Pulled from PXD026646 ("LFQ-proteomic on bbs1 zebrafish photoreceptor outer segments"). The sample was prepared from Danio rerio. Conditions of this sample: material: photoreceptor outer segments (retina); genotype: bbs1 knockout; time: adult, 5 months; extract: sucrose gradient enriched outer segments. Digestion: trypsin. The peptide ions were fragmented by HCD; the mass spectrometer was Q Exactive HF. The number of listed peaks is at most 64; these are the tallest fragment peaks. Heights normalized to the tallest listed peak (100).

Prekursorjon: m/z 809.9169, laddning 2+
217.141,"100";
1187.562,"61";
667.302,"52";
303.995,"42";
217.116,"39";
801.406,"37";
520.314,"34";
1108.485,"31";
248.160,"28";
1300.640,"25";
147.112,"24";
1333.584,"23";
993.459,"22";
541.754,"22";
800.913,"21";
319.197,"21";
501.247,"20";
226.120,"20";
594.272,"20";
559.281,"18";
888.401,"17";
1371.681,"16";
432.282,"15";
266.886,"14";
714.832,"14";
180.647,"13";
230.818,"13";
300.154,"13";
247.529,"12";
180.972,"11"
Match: RSLSDAEELADLATK (0.99)
PTMs: none
Molecular formula: C67H115N19O27
Error: -1.1 ppm
Share of listed intensity explained: 42%
Backbone bonds with an ion: 7 of 14
Protein: Nucleoside diphosphate kinase (nme3, A0AB13A8P8)
Protein positions: 5-19
Organism: Danio rerio
Stretches of unproven order: R1-D5, A6-E8, A10-D11
Assigned peaks: 1187.562 is b11; 801.406 is precursor-NH3²⁺; 248.160 is y2; 1300.640 is b12; 147.112 is y1; 800.913 is precursor-H2O²⁺; 319.197 is y3; 501.247 is b9²⁺; 594.272 is b11²⁺; 559.281 is b5; 888.401 is b8; 1371.681 is b13; 432.282 is y4; 300.154 is internal LAD